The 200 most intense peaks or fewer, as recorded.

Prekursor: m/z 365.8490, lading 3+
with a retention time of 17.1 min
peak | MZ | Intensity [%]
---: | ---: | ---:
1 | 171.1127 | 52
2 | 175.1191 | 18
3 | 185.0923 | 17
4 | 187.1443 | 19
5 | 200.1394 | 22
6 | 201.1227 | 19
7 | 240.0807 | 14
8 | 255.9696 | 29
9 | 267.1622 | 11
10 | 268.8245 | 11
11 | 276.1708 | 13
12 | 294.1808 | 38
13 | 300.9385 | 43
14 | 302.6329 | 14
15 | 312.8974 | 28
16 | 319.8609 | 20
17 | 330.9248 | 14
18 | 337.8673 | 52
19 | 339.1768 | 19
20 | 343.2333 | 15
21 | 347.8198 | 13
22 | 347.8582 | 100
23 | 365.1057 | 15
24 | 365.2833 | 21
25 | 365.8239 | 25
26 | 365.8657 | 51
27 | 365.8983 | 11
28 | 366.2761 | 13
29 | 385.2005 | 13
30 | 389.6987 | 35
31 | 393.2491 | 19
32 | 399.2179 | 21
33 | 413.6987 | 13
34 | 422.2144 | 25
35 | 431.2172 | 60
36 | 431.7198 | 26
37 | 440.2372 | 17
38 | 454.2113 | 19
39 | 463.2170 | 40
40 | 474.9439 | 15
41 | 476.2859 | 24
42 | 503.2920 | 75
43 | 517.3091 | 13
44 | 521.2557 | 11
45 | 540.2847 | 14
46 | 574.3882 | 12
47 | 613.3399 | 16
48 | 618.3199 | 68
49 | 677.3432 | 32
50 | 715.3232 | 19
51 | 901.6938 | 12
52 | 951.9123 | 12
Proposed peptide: GLM[+15.9949]THM[+15.9949]VFK (99%)
Mods: oxidation on M3 and oxidation on M6; Molecular formula: C48H78N12O13S2; Theoretical neutral mass: 1094.5253 Da; Observed mass: 1094.525 Da
Peak annotations: [(294.1808, "y2"), (393.2491, "y3"), (540.2847, "y4"), (677.3432, "y5"), (339.1768, "y5²⁺"), (389.6987, "y6²⁺"), (463.2170, "y7²⁺"), (171.1127, "b2"), (276.1708, "y2-H2O"), (476.2859, "y4-CH4SO"), (431.2172, "y7-CH4SO²⁺"), (454.2113, "y7-H2O²⁺"), (431.7198, "y7-CH4SO²⁺ iso1")]

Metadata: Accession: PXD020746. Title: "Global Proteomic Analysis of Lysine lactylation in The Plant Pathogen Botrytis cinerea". Sample details: organism: Botrytis cinerea; strain: B05.10; material: mycelium; genotype: wild type; medium: YEPD; extract: anti-lactyllysine enriched tryptic peptides. Cleavage enzyme: trypsin. Note that the data were acquired on Q Exactive HF with HCD fragmentation.